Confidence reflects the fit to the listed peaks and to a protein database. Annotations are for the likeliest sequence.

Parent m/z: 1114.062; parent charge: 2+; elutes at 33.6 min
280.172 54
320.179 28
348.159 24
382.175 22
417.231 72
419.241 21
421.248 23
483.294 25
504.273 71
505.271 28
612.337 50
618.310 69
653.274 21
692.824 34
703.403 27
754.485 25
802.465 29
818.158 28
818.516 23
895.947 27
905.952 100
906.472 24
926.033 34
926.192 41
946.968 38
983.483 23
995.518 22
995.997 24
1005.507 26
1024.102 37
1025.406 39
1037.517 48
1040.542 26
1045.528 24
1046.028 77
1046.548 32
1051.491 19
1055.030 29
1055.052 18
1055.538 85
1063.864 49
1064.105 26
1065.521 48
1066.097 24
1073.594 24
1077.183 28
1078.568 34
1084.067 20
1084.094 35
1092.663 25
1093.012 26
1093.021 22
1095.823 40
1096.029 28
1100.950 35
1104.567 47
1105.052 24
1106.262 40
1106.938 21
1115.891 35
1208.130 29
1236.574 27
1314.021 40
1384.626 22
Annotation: 320.179 is y3, 417.231 is y4, 504.273 is y5, 618.310 is y6, 653.274 is b6, 905.952 is b16++, 995.997 is b18-H2O++, 1045.528 is b19-H2O++, 1046.028 is b19-NH3++, 1055.030 is y19-NH3++, 1105.052 is prec-H2O++, 1236.574 is b11
Proposed peptides:
1. TTATYDPKTQEFILNSPTVT (prob. 90%)
Mods: none
Molecular formula: C99H155N23O35
Theoretical neutral mass: 2226.1056 Da
Intensity explained: 26%
Bonds covered: 6 of 19

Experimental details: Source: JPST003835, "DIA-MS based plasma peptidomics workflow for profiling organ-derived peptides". Species of origin: Mus musculus. Recorded for this sample: material: liver; extract: endogenous peptide extract. These are peptides measured without any protease digest. The mass spectrometer used for acquisition was timsTOF HT.